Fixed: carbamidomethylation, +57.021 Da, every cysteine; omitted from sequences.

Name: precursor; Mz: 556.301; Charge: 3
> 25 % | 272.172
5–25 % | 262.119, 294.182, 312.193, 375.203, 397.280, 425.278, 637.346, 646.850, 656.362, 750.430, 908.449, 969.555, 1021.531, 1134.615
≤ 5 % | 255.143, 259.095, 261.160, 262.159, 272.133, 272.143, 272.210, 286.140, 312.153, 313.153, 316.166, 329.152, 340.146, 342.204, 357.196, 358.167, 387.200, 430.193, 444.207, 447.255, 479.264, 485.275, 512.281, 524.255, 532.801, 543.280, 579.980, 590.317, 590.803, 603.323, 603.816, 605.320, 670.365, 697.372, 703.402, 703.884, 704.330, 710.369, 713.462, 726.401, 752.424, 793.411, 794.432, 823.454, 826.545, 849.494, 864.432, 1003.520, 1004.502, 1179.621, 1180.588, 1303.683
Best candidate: NFILDTNVLLHDPR
Probability: 0.99
Close rivals: none close
PTMs: none | Molecular formula: C75H119N21O22 | Explained intensity: 54% | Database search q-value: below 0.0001 | Protein match: PhoH family protein (MXAN_3188, Q1D7I4) | Location: 4-17 | Residues whose order the peaks leave open: N1-F2, T6-N7, P13-R14
Fragment annotation: 255.143 y(2)-NH3; 261.160 internal FI; 262.119 b(2); 272.172 y(2); 342.204 internal ILD; 357.196 b(3)-H2O; 375.203 b(3); 387.200 y(3); 430.193 internal DTNV; 444.207 internal LDTN; 479.264 internal LLHD; 524.255 y(4); 532.801 y(9)^2; 590.317 y(10)^2; 603.323 b(5); 637.346 y(5); 646.850 y(11)^2; 703.402 y(12)^2; 750.430 y(6); 849.494 y(7); 1179.621 y(10)

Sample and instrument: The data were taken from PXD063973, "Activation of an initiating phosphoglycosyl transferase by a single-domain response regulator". Source organism: Myxococcus xanthus DK 1622. Sample details: strain: DK1622 background; material: cells. Peptides were generated by digestion with trypsin. Spectra were acquired by HCD fragmentation; the instrument was Orbitrap Exploris 480.